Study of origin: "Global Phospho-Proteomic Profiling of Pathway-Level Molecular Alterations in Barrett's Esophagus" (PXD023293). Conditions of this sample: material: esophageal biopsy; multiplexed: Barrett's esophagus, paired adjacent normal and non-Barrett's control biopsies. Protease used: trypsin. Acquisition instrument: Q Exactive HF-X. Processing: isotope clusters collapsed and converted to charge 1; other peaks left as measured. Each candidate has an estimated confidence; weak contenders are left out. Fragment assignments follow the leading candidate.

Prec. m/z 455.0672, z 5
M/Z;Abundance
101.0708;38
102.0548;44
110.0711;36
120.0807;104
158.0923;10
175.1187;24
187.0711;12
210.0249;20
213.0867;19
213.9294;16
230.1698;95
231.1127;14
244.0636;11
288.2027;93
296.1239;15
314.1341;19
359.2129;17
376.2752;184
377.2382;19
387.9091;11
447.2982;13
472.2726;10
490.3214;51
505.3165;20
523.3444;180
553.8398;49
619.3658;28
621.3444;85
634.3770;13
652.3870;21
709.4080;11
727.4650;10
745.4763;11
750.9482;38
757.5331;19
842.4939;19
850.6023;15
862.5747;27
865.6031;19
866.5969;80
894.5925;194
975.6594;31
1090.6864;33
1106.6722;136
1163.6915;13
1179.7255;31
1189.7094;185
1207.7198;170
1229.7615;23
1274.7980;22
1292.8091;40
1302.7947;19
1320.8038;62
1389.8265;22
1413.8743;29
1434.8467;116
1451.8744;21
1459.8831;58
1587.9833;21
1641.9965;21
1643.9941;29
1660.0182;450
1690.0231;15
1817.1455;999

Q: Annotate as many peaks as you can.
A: 101.0708: imm Q; 102.0548: imm E; 110.0711: imm H; 120.0807: imm F; 230.1698: cleaved tag; 296.1239: int PDT-H2O; 314.1341: int PDT; 376.2752: y(1); 523.3444: y(2); 553.8398: b(6)^2; 634.3770: y(3)-H2O; 652.3870: y(3); 709.4080: y(4); 757.5331: b(3); 866.5969: a(4); 894.5925: b(4); 1106.6722: b(6); 1179.7255: a(7); 1189.7094: b(7)-H2O; 1207.7198: b(7); 1292.8091: a(8); 1302.7947: b(8)-H2O; 1320.8038: b(8); 1434.8467: b(9)

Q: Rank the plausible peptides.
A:
- [+229.1629]-K[+229.1629]LGHPDTLNQGEFK[+229.1629], 0.99

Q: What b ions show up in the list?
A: b3, b4, b6, b7, b8 and b9.

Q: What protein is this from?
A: Protein S100-A9 (S100A9, P06702), residues 25 to 38.

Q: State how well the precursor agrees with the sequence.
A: The deviation from the calculated m/z of 455.0671 is +0.2 ppm.

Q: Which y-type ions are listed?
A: y1, y2, y3 and y4.